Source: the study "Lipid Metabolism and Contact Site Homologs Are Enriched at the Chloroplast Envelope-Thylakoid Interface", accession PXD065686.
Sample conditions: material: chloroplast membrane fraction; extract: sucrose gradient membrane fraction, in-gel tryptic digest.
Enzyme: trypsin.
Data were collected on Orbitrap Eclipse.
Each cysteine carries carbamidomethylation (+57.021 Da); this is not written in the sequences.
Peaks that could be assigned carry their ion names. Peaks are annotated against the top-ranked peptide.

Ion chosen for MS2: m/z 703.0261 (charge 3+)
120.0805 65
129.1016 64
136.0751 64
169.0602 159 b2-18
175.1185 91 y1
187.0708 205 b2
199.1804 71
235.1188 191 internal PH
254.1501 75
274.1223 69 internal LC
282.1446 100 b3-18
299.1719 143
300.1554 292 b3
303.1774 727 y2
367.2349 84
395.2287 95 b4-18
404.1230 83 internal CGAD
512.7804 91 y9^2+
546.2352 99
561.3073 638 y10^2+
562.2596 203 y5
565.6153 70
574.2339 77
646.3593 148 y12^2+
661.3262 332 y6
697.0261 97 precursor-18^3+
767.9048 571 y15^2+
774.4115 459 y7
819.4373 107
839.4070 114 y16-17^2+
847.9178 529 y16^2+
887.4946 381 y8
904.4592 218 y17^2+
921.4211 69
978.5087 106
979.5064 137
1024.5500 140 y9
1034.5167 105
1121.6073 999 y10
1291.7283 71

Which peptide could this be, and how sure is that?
{"Q[Deamidated]GLLCGADGLPHLIVSGDQR": "98%"}